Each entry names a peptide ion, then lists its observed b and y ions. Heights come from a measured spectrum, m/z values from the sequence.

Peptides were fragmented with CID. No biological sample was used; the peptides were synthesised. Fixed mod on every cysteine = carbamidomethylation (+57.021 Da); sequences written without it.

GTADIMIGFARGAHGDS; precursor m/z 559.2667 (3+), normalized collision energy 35
159.076: 1 (b2)
221.077: 1 (y2)
230.114: 1 (b3)
272.112: 1 (y6^2)
278.098: 1 (y3)
345.140: 2 (b4)
350.162: 1 (y7^2)
385.681: 2 (y8^2)
415.157: 2 (y4)
458.225: 10 (b5)
459.215: 16 (y9^2)
486.194: 5 (y5)
487.726: 16 (y10^2)
543.216: 2 (y6)
544.268: 11 (y11^2)
567.292: 1 (b11^2)
589.265: 2 (b6)
595.803: 1 (b12^2)
609.788: 49 (y12^2)
631.322: 1 (b13^2)
666.330: 13 (y13^2)
699.317: 1 (y7)
699.851: 1 (b14^2)
702.349: 3 (b7)
723.843: 42 (y14^2)
759.362: 100 (y15^2)
759.371: 100 (b8)
770.354: 1 (y8)
785.875: 19 (b16^2)
906.439: 1 (b9)
917.422: 1 (y9)
974.444: 1 (y10)
977.476: 1 (b10)
1087.528: 1 (y11)
1218.568: 1 (y12)

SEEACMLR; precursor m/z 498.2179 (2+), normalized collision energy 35
175.119: 9 (y1)
217.082: 44 (b2)
288.203: 12 (y2)
290.141: 2 (y4^2)
325.659: 1 (y5^2)
346.124: 16 (b3)
390.181: 7 (y6^2)
417.162: 14 (b4)
419.243: 16 (y3)
454.702: 2 (y7^2)
577.192: 5 (b5)
579.274: 36 (y4)
650.311: 44 (y5)
708.233: 4 (b6)
779.354: 100 (y6)
821.317: 8 (b7)
908.396: 1 (y7)

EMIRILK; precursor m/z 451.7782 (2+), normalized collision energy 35
147.113: 34 (y1)
260.197: 17 (y2)
261.090: 10 (b2)
265.195: 1 (y4^2)
265.641: 1 (b4^2)
321.737: 5 (y5^2)
322.183: 5 (b5^2)
373.281: 8 (y3)
374.174: 2 (b3)
378.725: 3 (b6^2)
387.257: 41 (y6^2)
529.382: 21 (y4)
530.276: 12 (b4)
642.466: 44 (y5)
643.360: 35 (b5)
756.444: 100 (b6)
773.507: 3 (y6)

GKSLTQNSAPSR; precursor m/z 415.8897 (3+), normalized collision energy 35
175.119: 3 (y1)
180.106: 9 (y3^2)
186.124: 9 (b2)
215.624: 2 (y4^2)
244.147: 1 (b5^2)
259.140: 1 (y5^2)
262.151: 2 (y2)
273.156: 1 (b3)
308.177: 6 (b6^2)
316.162: 3 (y6^2)
359.204: 100 (y3)
365.198: 5 (b7^2)
380.191: 4 (y7^2)
386.240: 8 (b4)
408.714: 13 (b8^2)
430.241: 37 (y4)
430.715: 37 (y8^2)
444.233: 47 (b9^2)
487.257: 3 (y9^2)
487.287: 3 (b5)
492.759: 1 (b10^2)
517.273: 6 (y5)
530.773: 6 (y10^2)
536.275: 1 (b11^2)
594.820: 1 (y11^2)
615.346: 5 (b6)
631.316: 6 (y6)
729.389: 2 (b7)
759.374: 2 (y7)
816.421: 1 (b8)
887.458: 2 (b9)

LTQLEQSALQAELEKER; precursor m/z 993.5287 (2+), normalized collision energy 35
304.162: 5 (y2)
343.198: 5 (b3)
432.257: 27 (y3)
456.282: 8 (b4)
558.306: 1 (y9^2)
561.299: 20 (y4)
585.324: 10 (b5)
637.341: 1 (y11^2)
674.383: 48 (y5)
701.370: 7 (y12^2)
713.383: 8 (b6)
765.892: 10 (y13^2)
800.415: 6 (b7)
803.426: 43 (y6)
822.434: 28 (y14^2)
871.452: 12 (b8)
874.463: 92 (y7)
886.463: 31 (y15^2)
906.473: 1 (b16^2)
936.987: 25 (y16^2)
984.536: 73 (b9)
1002.521: 40 (y8)
1112.595: 9 (b10)
1115.605: 90 (y9)
1183.632: 10 (b11)
1186.643: 65 (y10)
1273.675: 100 (y11)
1312.674: 8 (b12)
1401.733: 71 (y12)
1425.758: 3 (b13)
1530.776: 43 (y13)
1554.801: 7 (b14)
1643.860: 13 (y14)
1682.896: 1 (b15)
1771.918: 1 (y15)
1811.938: 14 (b16)

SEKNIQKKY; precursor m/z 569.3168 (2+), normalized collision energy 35
182.081: 4 (y1)
217.082: 10 (b2)
310.176: 8 (y2)
340.211: 1 (y5^2)
345.177: 1 (b3)
350.685: 1 (b6^2)
397.232: 7 (y6^2)
414.732: 11 (b7^2)
459.220: 4 (b4)
461.279: 27 (y7^2)
478.780: 100 (b8^2)
525.801: 1 (y8^2)
566.330: 1 (y4)
572.304: 1 (b5)
679.414: 3 (y5)
700.362: 5 (b6)
793.457: 23 (y6)
828.457: 18 (b7)
921.552: 3 (y7)
956.552: 1 (b8)

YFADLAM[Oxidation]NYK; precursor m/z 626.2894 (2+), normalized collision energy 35
310.176: 3 (y2)
311.139: 31 (b2)
378.191: 1 (y6^2)
382.176: 9 (b3)
424.219: 7 (y3)
435.705: 1 (y7^2)
471.223: 3 (y8^2)
497.203: 12 (b4)
544.758: 5 (y9^2)
571.254: 18 (y4)
610.287: 18 (b5)
642.292: 43 (y5)
681.324: 7 (b6)
755.376: 20 (y6)
828.360: 4 (b7)
870.403: 33 (y7)
941.440: 100 (y8)
942.403: 24 (b8)
1088.508: 6 (y9)
1105.466: 5 (b9)

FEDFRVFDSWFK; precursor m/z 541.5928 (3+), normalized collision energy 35
277.118: 14 (b2)
284.150: 1 (y4^2)
294.181: 1 (y2)
341.663: 1 (y5^2)
348.161: 1 (b5^2)
392.145: 7 (b3)
397.695: 2 (b6^2)
415.198: 1 (y6^2)
464.732: 1 (y7^2)
471.229: 1 (b7^2)
480.261: 1 (y3)
528.743: 2 (b8^2)
539.214: 1 (b4)
567.293: 9 (y4)
572.259: 1 (b9^2)
616.317: 24 (y9^2)
665.299: 3 (b10^2)
673.830: 100 (y10^2)
682.320: 5 (y5)
695.315: 1 (b5)
738.351: 45 (y11^2)
738.833: 45 (b11^2)
794.383: 1 (b6)
829.388: 2 (y6)
928.456: 1 (y7)
941.452: 1 (b7)
1056.479: 1 (b8)
1143.510: 1 (b9)
1329.590: 1 (b10)

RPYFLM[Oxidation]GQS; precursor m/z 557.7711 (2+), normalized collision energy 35
234.108: 1 (y2)
254.161: 9 (b2)
291.130: 2 (y3)
339.192: 1 (b5^2)
412.710: 9 (b6^2)
417.224: 5 (b3)
438.165: 5 (y4)
441.221: 4 (b7^2)
505.250: 100 (b8^2)
551.249: 3 (y5)
564.293: 6 (b4)
677.377: 14 (b5)
698.318: 3 (y6)
824.412: 27 (b6)
861.381: 7 (y7)
881.434: 5 (b7)
958.434: 1 (y8)
1009.492: 3 (b8)